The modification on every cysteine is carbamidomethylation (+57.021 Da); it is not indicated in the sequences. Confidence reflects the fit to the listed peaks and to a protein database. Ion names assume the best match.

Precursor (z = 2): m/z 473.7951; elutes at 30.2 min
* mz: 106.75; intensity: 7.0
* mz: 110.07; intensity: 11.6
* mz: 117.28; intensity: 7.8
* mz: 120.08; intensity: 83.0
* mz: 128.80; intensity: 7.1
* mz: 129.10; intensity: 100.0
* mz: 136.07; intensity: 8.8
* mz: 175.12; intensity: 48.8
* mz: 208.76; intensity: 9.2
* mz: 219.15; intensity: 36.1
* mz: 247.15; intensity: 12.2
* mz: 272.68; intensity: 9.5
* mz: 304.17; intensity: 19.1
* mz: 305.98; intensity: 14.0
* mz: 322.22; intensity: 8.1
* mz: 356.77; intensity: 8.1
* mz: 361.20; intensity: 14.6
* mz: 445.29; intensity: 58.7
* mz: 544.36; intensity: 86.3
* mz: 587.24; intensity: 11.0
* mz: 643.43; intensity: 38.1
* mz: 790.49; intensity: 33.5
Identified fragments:
120.08  imm F
129.10  a2
175.12  y1
219.15  internal VF-CO
247.15  internal VF
272.68  y5^2
304.17  b3
322.22  y6^2
445.29  y4
544.36  y5
643.43  y6
790.49  y7
Best candidate: GVFVVAAKR, probability 99%
Formula: C44H75N13O10; Monoisotopic mass: 945.5760 Da; Share of listed intensity explained: 84%; Bond coverage: 5 of 8; Protein: 3-ketoacyl-CoA thiolase, mitochondrial (ACAA2, P42765); Precursor neutral mass: 945.576 Da

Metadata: Species: Homo sapiens. Sample details: run type: fraction series; material: kidney cortex biopsy, pooled; fraction: gel slice 21. The proteins underwent trypsin digestion. Note that the instrument was Q Exactive HF.